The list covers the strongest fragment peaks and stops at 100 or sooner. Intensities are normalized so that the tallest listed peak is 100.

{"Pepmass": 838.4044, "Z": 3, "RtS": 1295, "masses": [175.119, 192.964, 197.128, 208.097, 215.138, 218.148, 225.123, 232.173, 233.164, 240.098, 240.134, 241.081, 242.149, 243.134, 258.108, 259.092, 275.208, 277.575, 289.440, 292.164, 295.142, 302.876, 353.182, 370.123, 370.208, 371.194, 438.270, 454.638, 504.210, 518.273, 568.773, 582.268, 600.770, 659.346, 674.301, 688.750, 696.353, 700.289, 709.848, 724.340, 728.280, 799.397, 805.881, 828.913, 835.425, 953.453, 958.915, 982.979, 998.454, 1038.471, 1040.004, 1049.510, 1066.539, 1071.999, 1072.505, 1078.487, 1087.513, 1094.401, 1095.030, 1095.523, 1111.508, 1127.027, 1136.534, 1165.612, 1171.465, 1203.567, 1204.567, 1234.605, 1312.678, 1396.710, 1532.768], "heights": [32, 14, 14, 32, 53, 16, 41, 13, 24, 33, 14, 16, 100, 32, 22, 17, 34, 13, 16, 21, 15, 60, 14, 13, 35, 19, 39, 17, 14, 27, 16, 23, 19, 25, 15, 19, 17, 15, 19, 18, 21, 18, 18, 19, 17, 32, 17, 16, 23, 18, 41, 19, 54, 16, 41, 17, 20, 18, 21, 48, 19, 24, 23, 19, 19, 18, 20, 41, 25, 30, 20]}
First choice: LQQFFN[Deamidated]HHM[Oxidation]FVLEQEEYKK as its M+1 isotope, fairly confident
Modifications: deamidation on N6 and oxidation on M9
Matched intensity: 36%
Order taken from the database: L1-Q2, F4-M9, E13-Q14
What each peak is: 225.12 [b2-NH3], 242.15 [b2], 275.21 [y2], 353.18 [b3-NH3], 370.21 [b3], 371.19 [LEQ internal], 438.27 [y3], 600.77 [b9(2+)], 674.30 [b10(2+)], 696.35 [y5], 953.45 [y7], 1040.00 [y16-CH4SO(2+)], 1049.51 [y8-NH3], 1066.54 [y8], 1072.00 [y16(2+)], 1072.51 [y16(2+) iso1], 1127.03 [y17-H2O(2+)], 1165.61 [y9], 1312.68 [y10], 1532.77 [y12-CH4SO]

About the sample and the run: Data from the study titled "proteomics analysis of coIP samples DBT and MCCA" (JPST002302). Sample origin: Mus musculus. The proteins were cleaved with trypsin. Instrument and fragmentation method: Q Exactive, HCD.